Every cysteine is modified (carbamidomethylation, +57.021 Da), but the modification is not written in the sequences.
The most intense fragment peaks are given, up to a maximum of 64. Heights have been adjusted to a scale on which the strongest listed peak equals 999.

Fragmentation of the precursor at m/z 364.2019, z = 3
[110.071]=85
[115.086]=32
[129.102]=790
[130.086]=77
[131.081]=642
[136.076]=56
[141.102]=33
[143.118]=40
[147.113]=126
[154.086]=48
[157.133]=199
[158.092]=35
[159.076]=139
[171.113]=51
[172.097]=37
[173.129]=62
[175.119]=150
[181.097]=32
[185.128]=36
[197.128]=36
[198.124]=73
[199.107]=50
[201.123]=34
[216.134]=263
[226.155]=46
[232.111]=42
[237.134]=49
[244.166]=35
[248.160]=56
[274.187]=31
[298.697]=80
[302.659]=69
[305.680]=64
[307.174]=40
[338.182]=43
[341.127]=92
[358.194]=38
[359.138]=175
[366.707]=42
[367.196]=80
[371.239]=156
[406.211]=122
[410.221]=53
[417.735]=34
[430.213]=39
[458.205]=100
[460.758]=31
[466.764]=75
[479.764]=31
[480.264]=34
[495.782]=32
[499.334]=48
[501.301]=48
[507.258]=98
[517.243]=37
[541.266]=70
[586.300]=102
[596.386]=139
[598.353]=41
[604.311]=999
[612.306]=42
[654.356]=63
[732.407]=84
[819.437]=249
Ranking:
- SAISKPTCVK	99%
PTMs: only the fixed ones
Calculated monoisotopic mass: 1089.5852 Da
Precursor error: -1.2 ppm
Backbone bonds with an ion: 7 of 9
Protein match: X-linked retinitis pigmentosa GTPase regulator (RPGR, Q92834)
Protein positions: 73-82
Protein's organism: Homo sapiens
Neutral mass: 1089.584 Da
What each peak is: 147.113 y1, 406.211 y3, 507.258 y4, 604.311 y5, 302.659 y5^2, 732.407 y6, 366.707 y6^2, 819.437 y7, 410.221 y7^2, 466.764 y8^2, 159.076 b2, 129.102 y1-H2O, 130.086 y1-NH3, 586.300 y5-H2O, 131.081 a2, 244.166 a3, 358.194 precursor-H2O^3, 157.133 internal AI-CO, 171.113 internal PT-CO, 173.129 internal IS-CO, 181.097 internal PT-H2O, 185.128 internal AI, 198.124 internal SK-H2O, 199.107 internal PT, 201.123 internal IS, 216.134 internal SK, 226.155 internal KP, 341.127 internal PTC-H2O, 359.138 internal PTC, 458.205 internal PTCV

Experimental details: Sample source (organism): Homo sapiens. Conditions of this sample: clinical group: histologically normal; time: adult; material: retina; extract: basic reversed-phase peptide fractionation; method: basic reversed-phase fractionation, LTQ Orbitrap Elite; fraction: 19. The peptides come from proteins digested with trypsin. The fragmentation method was HCD.